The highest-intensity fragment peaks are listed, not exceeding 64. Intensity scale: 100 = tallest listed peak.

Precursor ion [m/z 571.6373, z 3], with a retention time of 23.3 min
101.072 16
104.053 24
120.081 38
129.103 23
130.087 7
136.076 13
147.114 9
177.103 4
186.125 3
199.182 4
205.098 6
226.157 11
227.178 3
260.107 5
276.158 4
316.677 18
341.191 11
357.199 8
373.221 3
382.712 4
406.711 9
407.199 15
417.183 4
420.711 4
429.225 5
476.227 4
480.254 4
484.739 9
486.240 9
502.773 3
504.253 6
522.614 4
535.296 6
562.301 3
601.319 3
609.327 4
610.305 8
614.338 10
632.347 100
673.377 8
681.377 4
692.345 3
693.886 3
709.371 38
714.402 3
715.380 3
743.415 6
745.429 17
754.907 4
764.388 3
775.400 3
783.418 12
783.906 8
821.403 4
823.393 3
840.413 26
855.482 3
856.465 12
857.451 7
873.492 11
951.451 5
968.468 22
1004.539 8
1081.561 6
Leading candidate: FGYKNVMQIPKMEK
Assignment confidence: very strong, 99%
Other contenders: none
Chemical formula: C78H125N19O20S2; Theoretical neutral mass: 1711.8790 Da; Precursor mass error: +6.5 ppm; Intensity explained: 86%; Bonds covered: 13 of 13; From protein: Large ribosomal subunit protein uL5 (rplE, A0A8S0VVW0); Protein positions: 20-33; Neutral mass: 1711.890 Da; Stretches of unproven order: none
Peak identities:
632.347  y5
120.081  immonium F
709.371  b6
840.413  b7
104.053  immonium M
129.103  y1-H2O
968.468  b8
316.677  y5++
745.429  y6
101.072  immonium Q
407.199  y3
136.076  immonium Y
856.465  y7-NH3
783.418  y13++
226.157  internal-PK
873.492  y7
614.338  y5-H2O
486.240  internal-PKME
484.739  b8++
147.114  y1
610.305  b5
673.377  y11++
1004.539  y8
783.906  b13++
357.199  internal-PKM
130.087  y1-NH3
205.098  b2
535.296  y4
1081.561  b9
260.107  internal-MQ
951.451  b8-NH3
276.158  y2
420.711  b7++
522.614  y13+++
609.327  y10++
177.103  a2
681.377  a6
754.907  y12++
476.227  b8-NH3++
855.482  y7-H2O
692.345  b6-NH3
502.773  y8++
373.221  y6++
823.393  b7-NH3

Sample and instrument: The analysed material came from Acididesulfobacillus acetoxydans. Sample details: strain: DSM 29876; material: cells; medium: anoxic basal medium with glycerol and yeast extract; time: mid-exponential phase; treatment: sulfate as electron acceptor (20 mM sulfate). Proteolytic enzyme: trypsin. Spectra were recorded on Orbitrap Exploris 480 using HCD fragmentation.